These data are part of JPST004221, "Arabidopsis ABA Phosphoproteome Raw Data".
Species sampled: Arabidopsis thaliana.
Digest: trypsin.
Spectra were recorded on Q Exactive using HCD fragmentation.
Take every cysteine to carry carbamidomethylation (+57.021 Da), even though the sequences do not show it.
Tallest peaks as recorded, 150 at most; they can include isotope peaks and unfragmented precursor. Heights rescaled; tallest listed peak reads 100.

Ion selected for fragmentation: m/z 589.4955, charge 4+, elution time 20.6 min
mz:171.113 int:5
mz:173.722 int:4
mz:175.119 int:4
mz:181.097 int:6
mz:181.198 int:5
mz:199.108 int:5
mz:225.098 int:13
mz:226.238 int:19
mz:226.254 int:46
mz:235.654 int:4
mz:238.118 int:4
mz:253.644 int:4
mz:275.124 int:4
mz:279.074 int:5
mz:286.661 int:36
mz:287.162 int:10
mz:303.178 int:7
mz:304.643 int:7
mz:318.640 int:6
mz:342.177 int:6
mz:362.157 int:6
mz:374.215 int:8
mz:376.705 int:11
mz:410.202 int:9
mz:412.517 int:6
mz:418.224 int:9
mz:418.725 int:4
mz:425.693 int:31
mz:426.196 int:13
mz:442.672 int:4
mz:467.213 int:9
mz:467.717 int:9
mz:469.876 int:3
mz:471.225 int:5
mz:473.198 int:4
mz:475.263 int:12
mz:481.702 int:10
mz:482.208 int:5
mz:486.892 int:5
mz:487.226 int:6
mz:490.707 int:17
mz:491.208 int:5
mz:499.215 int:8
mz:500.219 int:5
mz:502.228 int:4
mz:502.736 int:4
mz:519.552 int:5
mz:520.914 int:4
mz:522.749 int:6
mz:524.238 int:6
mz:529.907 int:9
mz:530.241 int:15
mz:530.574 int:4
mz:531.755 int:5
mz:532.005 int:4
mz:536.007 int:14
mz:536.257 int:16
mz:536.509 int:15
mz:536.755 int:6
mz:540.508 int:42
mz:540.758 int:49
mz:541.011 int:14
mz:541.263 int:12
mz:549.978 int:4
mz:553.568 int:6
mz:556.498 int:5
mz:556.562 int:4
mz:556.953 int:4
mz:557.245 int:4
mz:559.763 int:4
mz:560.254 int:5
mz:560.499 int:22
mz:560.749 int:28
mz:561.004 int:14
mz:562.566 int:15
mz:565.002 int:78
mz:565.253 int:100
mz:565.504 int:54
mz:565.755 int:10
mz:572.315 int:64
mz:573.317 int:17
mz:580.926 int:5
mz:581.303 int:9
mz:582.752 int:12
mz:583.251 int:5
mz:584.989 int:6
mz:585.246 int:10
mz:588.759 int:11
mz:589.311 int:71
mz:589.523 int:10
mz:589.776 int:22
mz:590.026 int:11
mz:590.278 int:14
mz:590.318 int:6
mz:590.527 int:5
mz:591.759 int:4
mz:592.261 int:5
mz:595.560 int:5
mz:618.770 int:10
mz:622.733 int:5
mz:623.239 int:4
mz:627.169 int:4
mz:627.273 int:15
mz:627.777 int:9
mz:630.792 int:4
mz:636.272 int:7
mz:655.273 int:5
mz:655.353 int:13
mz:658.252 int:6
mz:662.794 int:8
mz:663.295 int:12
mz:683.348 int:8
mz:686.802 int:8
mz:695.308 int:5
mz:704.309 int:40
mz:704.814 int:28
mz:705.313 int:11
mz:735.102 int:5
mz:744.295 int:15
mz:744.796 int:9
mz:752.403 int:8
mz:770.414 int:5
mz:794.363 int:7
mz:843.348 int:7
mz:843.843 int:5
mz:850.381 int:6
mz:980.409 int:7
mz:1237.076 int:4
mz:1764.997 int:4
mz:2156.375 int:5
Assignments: 175.12 y1 +R, 303.18 y3 +GA, 374.22 y4 +A, 475.26 y5 +T, 572.32 y6 +P, 286.66 y6^2, 850.38 y8 +PT[Phospho], 425.69 y8^2, 225.10 b2 +HS, 362.16 b3 +H, 499.22 b4 +H, 636.27 b5 +H, 318.64 b5^2, 591.76 b11^2, 627.27 b12^2 +A, 662.79 b13^2 +A, 655.35 y7-H3PO4, 752.40 y8-H3PO4, 376.71 y8-H3PO4^2, 467.21 y9-H3PO4^2, 502.74 y10-H3PO4^2, 980.41 b9-H2O, 490.71 b9-H2O^2, 582.75 b11-H2O^2, 704.31 b14-H3PO4^2, 744.30 b14-H2O^2, 843.35 b16-H3PO4^2, 471.23 a4, 565.00 p-H3PO4^4, 584.99 p-H2O^4, 585.25 p-NH3^4, 171.11 int TP-CO, 181.10 int TP-H2O, 199.11 int TP, 275.12 int HH, 279.07 int T[Phospho]P, 287.16 y6^2 M+1, 426.20 y8^2 M+1, 467.72 y9-H3PO4^2 M+1, 491.21 b9-H2O^2 M+1, 500.22 b4 M+1, 565.25 p-H3PO4^4 M+1, 565.50 p-H3PO4^4 M+2, 565.76 p-H3PO4^4 M+3, 573.32 y6 M+1, 583.25 b11-H2O^2 M+1, 592.26 b11^2 M+1, 627.78 b12^2 M+1, 663.30 b13^2 M+1, 704.81 b14-H3PO4^2 M+1, 705.31 b14-H3PO4^2 M+2, 744.80 b14-H2O^2 M+1, 843.84 b16-H3PO4^2 M+1
Peptide call: HSHHHSSSTPSAAT[Phospho]PT[Phospho]PTAGAR, probability 98%
Elemental formula: C90H141N33O38P2; Monoisotopic mass: 2353.9591 Da; Precursor neutral mass: 2353.953 Da; Residues whose order the peaks leave open: H1-S2, S6-S11, P15-T16, G20-A21